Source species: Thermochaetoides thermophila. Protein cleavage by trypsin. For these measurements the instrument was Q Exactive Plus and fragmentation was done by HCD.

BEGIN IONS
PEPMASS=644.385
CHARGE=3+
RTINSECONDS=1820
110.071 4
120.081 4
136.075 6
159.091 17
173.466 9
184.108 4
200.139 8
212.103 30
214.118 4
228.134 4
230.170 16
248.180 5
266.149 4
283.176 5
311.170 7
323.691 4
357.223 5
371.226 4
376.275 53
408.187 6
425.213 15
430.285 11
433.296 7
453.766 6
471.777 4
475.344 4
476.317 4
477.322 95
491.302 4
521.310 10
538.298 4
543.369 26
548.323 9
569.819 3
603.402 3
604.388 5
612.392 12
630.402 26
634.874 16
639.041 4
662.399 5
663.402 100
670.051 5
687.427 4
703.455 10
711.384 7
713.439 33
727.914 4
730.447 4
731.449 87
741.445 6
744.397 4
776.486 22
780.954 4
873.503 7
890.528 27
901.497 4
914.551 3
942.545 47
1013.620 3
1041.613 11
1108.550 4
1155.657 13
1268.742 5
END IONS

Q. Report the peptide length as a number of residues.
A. It contains 13 residues.

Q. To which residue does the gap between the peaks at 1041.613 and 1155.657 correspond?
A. For a gap of 114.044, the match is asparagine (N), with residue mass 114.043.

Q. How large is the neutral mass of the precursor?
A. That works out to 1930.133 Da: (m/z − 1.00728) × 3.

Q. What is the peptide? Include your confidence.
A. (tmt)-SLISTPNVNLWTK(tmt) (0.99)

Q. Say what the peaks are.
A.
| m/z | ion |
|---|---|
| 376.275 | y1+ |
| 477.322 | y2+ |
| 663.402 | y3+ |
| 776.486 | y4+ |
| 890.528 | y5+ |
| 430.285 | b2+ |
| 543.369 | b3+ |
| 630.402 | b4+ |
| 731.449 | b5+ |
| 942.545 | b7+ |
| 1041.613 | b8+ |
| 1155.657 | b9+ |
| 1268.742 | b10+ |
| 323.691 | y3-NH3++ |
| 873.503 | y5-NH3+ |
| 612.392 | b4-H2O+ |
| 713.439 | b5-H2O+ |
| 703.455 | a5+ |
| 914.551 | a7+ |
| 1013.620 | a8+ |
| 184.108 | int(PN-CO) |
| 200.139 | int(NL-CO) |
| 212.103 | int(PN) |
| 214.118 | int(NV) |
| 228.134 | int(NL) |
| 311.170 | int(PNV) |
| 425.213 | int(PNVN) |
| 538.298 | int(PNVNL) |
| 159.091 | imm. W |
| 230.170 | cleaved tag |

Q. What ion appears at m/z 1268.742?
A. At m/z 1268.742 the ion is b10+, which denotes the first 10 residues (SLISTPNVNL), charge 1+.

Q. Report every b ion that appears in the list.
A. b2, b3, b4, b5, b7, b8, b9 and b10.